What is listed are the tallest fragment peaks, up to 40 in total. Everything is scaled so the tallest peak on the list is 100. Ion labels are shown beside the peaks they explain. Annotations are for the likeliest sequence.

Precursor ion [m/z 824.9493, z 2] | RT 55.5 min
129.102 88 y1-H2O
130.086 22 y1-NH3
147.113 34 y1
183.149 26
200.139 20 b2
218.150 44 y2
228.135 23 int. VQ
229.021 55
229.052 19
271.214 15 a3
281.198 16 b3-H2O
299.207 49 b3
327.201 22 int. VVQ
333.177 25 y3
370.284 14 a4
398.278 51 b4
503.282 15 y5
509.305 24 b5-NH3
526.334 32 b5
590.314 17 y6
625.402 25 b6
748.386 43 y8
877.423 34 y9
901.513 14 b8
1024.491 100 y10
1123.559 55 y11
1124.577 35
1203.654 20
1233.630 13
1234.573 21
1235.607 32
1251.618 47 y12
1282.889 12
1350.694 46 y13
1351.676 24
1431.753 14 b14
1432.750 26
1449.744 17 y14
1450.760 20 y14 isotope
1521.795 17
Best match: KAVVQVFEGTSGIDAK
Estimated probability: 0.99
Mods: none; Calculated mass: 1647.8832 Da; Matched intensity: 75%; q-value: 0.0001; Protein match: V-type proton ATPase subunit B, brain isoform (ATP6V1B2, P21281); Species: Homo sapiens; Order not shown by the fragments: K1-A2, G9-T10, G12-I13

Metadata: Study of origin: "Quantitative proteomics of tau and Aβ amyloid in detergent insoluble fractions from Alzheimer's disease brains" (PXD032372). The sample comes from Homo sapiens. Sample details: material: frontal cortex; clinical group: Alzheimer's disease. Digest: Lys-N. MS2 spectra: HCD, acquired on Orbitrap Eclipse.